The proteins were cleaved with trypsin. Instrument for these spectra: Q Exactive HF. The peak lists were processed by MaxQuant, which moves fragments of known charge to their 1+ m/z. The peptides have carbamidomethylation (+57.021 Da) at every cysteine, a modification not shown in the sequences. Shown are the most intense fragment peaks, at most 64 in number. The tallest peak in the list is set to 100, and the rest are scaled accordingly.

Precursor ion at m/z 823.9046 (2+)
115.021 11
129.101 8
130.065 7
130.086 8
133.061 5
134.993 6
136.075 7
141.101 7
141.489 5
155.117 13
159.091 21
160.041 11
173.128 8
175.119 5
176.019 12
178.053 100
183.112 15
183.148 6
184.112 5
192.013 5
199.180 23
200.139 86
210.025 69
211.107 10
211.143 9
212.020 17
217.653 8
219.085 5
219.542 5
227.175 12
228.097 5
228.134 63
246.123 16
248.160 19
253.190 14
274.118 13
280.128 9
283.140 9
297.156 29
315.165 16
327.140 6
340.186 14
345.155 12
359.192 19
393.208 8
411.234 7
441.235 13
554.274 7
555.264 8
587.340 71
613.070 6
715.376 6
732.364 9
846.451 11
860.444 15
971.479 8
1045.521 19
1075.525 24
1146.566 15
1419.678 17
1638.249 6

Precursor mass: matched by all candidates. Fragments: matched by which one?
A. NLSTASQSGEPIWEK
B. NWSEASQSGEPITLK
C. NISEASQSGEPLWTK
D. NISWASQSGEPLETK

Answer: D
Matched b and y ions by option: 3 for A, 0 for B, 5 for C and 8 for D.

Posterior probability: 0.99
Ions assigned:
- 129.10: y1-H2O
- 130.09: y1-NH3
- 159.09: immonium W
- 183.15: int(PL-CO)
- 200.14: a2
- 211.11: b2-NH3
- 211.14: int(PL)
- 228.13: b2
- 246.12: int(SW-CO)
- 248.16: y2
- 274.12: int(SW)
- 297.16: b3-H2O
- 315.17: b3
- 340.19: int(EPL)
- 345.16: int(SWA)
- 359.19: y3-H2O
- 441.24: int(PLET)
- 554.27: b5-H2O
- 555.26: b5-NH3
- 587.34: y5
- 860.44: y8
- 971.48: y9-NH3
- 1075.53: y10
- 1146.57: y11
- 1419.68: y13